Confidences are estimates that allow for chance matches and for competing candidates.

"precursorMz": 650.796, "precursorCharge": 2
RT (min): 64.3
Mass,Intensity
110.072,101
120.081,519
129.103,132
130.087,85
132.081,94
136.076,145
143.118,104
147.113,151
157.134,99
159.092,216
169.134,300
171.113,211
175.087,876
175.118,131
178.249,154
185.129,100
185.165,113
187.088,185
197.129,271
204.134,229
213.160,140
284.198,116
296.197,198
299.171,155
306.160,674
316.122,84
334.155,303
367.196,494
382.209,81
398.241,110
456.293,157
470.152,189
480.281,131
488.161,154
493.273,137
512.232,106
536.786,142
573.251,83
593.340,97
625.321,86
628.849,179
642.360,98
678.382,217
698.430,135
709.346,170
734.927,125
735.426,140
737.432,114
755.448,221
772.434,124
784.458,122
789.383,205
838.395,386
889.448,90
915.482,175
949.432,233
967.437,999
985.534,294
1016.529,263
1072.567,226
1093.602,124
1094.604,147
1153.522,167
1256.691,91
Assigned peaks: {"y1 +K": 147.113, "y2 +G": 204.134, "y3 +Y": 367.196, "y4 +I": 480.281, "y6 +ND": 709.346, "y7 +E": 838.395, "y8 +E": 967.437, "y9 +W": 1153.522, "b2 +FW": 334.155, "y1-H2O": 129.103, "y1-NH3": 130.087, "y8-H2O": 949.432, "a2": 306.160, "int(EEND)": 488.161, "imm(F)": 120.081, "imm(Y)": 136.076, "imm(W)": 159.092}
Matches: {"FWEENDIYGK": "99%"}
Modifications: none
Monoisotopic mass: 1299.5772 Da
Matched intensity: 40%
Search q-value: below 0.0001
Another precursor seems to contribute: VAITC(+57.02)GPPIMIK (2+, m/z 650.36): b2 171.113, b3 284.198, y6 698.430, y7 755.448, y8 915.482, y9 1016.529

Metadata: Organism(s): Moorella thermoacetica ATCC 39073. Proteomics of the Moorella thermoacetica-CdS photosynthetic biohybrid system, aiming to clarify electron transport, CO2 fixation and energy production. Proteins extracted with 1% SDS and 8 M urea, sonicated, trypsin digested, C18 spin column cleanup; EASY-nano-LC 1200 coupled to Orbitrap Fusion Lumos, DDA, label-free. Conditions of this sample: strain: ATCC 39073. Proteolysis was carried out with trypsin. Instrument = Orbitrap Fusion Lumos; fragmentation = HCD.